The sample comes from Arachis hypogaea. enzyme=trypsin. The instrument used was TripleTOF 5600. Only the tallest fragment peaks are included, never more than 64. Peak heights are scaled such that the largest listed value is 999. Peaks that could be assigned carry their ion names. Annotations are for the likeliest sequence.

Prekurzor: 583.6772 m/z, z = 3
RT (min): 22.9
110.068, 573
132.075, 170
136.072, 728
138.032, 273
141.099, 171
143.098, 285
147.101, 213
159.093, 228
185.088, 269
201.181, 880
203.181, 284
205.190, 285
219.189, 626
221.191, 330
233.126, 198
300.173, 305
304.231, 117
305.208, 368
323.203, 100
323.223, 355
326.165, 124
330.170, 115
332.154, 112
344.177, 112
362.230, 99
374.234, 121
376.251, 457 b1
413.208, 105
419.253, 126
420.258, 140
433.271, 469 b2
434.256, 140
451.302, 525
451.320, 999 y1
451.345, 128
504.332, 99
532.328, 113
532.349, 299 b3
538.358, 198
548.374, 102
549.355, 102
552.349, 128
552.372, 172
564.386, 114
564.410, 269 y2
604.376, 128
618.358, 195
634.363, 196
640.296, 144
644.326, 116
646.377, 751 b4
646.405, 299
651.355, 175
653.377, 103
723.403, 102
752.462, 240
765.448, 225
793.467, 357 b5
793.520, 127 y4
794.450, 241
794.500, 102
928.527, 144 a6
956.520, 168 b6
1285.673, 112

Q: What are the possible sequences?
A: (itraq8)-AGVNFYTQIK(itraq8) - very strong, 99%